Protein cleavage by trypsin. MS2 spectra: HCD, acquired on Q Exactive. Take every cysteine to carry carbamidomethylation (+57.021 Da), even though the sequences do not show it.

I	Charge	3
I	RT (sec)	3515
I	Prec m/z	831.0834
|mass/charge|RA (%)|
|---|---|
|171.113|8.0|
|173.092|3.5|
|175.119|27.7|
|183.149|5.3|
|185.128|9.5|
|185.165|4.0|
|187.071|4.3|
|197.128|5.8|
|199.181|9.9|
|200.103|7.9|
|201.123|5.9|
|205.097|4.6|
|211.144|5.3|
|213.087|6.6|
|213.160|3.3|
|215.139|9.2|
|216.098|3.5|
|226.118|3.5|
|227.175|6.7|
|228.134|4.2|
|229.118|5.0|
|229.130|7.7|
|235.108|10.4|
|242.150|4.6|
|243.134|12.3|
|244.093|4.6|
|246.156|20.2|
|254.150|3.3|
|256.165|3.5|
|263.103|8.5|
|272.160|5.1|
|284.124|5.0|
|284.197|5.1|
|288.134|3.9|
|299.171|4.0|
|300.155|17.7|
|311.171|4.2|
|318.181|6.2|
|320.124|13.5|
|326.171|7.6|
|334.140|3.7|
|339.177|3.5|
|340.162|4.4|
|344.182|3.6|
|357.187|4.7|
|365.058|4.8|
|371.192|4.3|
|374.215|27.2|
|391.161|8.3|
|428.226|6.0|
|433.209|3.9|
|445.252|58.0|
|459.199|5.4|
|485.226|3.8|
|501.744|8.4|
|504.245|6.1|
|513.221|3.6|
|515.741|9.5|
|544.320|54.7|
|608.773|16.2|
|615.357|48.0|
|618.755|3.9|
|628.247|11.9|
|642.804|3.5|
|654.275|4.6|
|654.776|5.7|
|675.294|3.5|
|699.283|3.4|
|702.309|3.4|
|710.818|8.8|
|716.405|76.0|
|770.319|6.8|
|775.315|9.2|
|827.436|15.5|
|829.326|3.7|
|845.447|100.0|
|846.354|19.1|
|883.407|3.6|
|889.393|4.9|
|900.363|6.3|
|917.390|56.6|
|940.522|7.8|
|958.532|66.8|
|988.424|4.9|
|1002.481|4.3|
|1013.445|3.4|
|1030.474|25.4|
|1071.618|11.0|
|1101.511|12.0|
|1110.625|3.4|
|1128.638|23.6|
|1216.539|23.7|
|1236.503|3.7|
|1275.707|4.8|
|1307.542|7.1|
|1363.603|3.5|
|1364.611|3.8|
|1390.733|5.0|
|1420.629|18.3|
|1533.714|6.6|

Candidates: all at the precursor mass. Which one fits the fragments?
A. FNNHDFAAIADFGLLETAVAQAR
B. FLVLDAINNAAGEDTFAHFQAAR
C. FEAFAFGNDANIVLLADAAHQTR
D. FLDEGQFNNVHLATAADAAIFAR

The answer is A, FNNHDFAAIADFGLLETAVAQAR.

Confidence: confident
Fragment matches:
- y_8, 845.447
- y_7, 716.405
- y_9, 958.532
- y_4, 445.252
- b_8, 917.390
- y_5, 544.320
- y_6, 615.357
- y_1, 175.119
- y_3, 374.215
- b_9, 1030.474
- b_11, 1216.539
- y_11, 1128.638
- y_2, 246.156
- b_7, 846.354
- b_13, 1420.629
- int(IAD), 300.155
- b_11²⁺, 608.773
- y_8-H2O, 827.436
- int(DFG), 320.124
- int(LE), 243.134
- b_10, 1101.511
- b_5, 628.247
- y_10, 1071.618
- int(DF-CO), 235.108
- int(LL-CO), 199.181
- int(AI), 185.128
- b_9²⁺, 515.741
- int(LE-CO), 215.139
- b_6, 775.315
- b_13²⁺, 710.818
- int(DF), 263.103
- int(ADFG), 391.161
- int(GL), 171.113
- int(AQ), 200.103
- y_9-H2O, 940.522
- y_2-NH3, 229.130
- int(LET-H2O), 326.171
- int(LL), 227.175
- b_14, 1533.714
- b_8-NH3, 900.363
- int(FGL), 318.181
- y_4-NH3, 428.226
- b_8²⁺, 459.199
- int(TAV), 272.160
- int(GLL), 284.197
- y_13, 1390.733
- a_8, 889.393
- y_12, 1275.707
- y_3-NH3, 357.187
- int(AVA), 242.150
- int(FG), 205.097
- int(AD), 187.071
- int(AIAD), 371.192
- a_9, 1002.481
- int(VAQ), 299.171
- int(DFGL), 433.209
- b_12 M+1, 1364.611
- a_4, 485.226
- b_7-NH3, 829.326
- int(DFA), 334.140
- int(LET), 344.182
- b_4, 513.221
- int(TA), 173.092
- b_12, 1363.603
- int(AAI), 256.165
- b_13-NH3²⁺, 702.309
- b_9-NH3, 1013.445
- y_11-H2O, 1110.625
- int(TAV-H2O), 254.150